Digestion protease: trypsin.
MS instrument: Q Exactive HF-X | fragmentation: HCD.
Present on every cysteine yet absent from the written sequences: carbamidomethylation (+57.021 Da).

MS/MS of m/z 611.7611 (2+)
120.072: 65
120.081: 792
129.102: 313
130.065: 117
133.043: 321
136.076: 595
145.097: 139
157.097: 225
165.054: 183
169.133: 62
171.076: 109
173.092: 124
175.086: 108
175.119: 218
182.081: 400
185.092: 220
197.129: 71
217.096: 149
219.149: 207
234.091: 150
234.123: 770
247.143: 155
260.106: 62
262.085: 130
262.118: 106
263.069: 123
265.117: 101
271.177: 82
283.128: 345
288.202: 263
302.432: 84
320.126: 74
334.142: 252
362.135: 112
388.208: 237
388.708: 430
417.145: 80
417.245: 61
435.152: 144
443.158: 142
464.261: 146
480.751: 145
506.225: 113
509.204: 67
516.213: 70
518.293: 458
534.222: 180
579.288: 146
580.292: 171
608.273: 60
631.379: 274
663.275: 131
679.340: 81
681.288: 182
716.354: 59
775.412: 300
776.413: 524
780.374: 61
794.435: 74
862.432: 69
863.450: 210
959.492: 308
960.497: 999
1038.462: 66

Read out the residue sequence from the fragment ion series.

A precursor at m/z 611.7611 with charge 2+ means a neutral mass of 1221.508 Da.

y ladder, read from the C-terminal end, beginning with water plus a proton (19.018):
y1 182.081: +163.063 = Y
y2 283.128: +101.047 = T
y3 443.158: +160.030 = C(+57.02)
Intact peptide (MH+) less the final y ion: 779.36 = residues left unassigned

Starting from a proton (1.007), the b series reads from the N-terminus:
b2 173.092: +172.085 = a mass that would fit A + T
b3 320.126: +147.034 = M(+15.99)
b4 435.152: +115.026 = D
b5 534.222: +99.070 = V
b6 681.288: +147.066 = F

Across the two ladders, b 681.288 to the complement of y 443.158: 99.08 = V

Together the steps give [172.085 Da]M(ox)DVFVCTY, with each open stretch written as its mass.

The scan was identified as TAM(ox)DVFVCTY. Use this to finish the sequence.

The gap of 172.085 is TA, calculated 172.085.
The whole peptide comes to 1221.505 Da, against 1221.508 measured.

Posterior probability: 99%
Fragment annotation:
120.081	imm F
133.043	imm C(cam)
136.076	imm Y
145.097	a2
173.092	b2
182.081	y1
265.117	y2-H2O
283.128	y2
320.126	b3
362.135	M(ox)DV internal
417.145	b4-H2O
435.152	b4
443.158	y3
506.225	a5
509.204	M(ox)DVF internal
516.213	b5-H2O
534.222	b5
663.275	b6-H2O
681.288	b6
716.354	b7-CH4SO